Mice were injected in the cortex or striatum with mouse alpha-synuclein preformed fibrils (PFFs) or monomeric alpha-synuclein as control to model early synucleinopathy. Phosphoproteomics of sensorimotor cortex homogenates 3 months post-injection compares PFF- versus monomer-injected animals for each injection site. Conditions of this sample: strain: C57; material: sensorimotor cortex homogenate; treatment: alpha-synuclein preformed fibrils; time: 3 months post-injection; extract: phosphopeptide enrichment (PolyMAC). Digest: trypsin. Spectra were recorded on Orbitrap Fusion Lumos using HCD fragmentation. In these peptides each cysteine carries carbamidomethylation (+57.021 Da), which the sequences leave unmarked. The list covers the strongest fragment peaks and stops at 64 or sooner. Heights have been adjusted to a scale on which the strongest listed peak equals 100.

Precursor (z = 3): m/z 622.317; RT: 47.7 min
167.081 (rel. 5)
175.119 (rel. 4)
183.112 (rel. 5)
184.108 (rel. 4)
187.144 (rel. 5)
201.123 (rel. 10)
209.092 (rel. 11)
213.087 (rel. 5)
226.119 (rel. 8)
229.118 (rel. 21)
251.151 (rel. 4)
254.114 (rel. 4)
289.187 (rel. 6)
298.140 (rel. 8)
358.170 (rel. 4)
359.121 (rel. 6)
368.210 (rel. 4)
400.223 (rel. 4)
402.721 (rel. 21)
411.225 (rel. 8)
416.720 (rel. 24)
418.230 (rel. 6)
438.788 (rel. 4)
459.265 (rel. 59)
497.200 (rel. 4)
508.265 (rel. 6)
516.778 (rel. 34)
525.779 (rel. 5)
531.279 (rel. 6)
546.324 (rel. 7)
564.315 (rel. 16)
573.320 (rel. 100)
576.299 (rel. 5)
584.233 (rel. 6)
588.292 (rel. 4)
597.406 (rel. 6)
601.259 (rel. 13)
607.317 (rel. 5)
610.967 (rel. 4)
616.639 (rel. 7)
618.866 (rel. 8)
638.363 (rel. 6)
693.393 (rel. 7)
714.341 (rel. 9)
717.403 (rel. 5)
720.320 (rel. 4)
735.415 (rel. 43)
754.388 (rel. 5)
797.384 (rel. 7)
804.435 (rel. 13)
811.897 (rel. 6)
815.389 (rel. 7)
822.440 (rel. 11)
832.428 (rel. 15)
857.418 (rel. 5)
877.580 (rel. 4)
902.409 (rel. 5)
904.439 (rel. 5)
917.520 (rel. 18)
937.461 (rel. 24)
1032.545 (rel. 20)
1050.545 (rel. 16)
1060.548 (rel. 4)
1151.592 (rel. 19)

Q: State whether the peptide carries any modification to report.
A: No reportable modification.

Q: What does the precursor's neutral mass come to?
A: Subtract 1.00728 from the m/z and multiply the result by 3: 1863.929 Da.

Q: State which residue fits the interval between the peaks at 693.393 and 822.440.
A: The step is 129.047; glutamate (E) has residue mass 129.043 and matches it.

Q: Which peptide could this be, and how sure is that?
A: NKDDQITLDEFKEAAK - almost certain, 99%

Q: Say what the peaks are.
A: 201.123: y2-NH3 | 226.119: b2-NH3 | 289.187: y3 | 358.170: b3 | 359.121: int DDQ | 400.223: y4-H2O | 418.230: y4 | 525.779: y9++ | 546.324: y5 | 576.299: y10++ | 584.233: b5-NH3 | 601.259: b5 | 616.639: precursor-NH3+++ | 693.393: y6 | 714.341: b6 | 754.388: y13++ | 797.384: b7-H2O | 811.897: y14++ | 815.389: b7 | 822.440: y7 | 937.461: y8 | 1032.545: y9-H2O | 1050.545: y9 | 1151.592: y10

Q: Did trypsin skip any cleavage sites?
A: Number missed: 2, directly after K2 and K12.

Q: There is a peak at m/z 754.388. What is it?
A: Ion y13++ is the peak at m/z 754.388: the last 13 residues (DQITLDEFKEAAK), charge 2+.

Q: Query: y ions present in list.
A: y3, y4, y5, y6, y7, y8, y9, y10, y13 and y14.

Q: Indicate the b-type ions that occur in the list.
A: b3, b5, b6 and b7.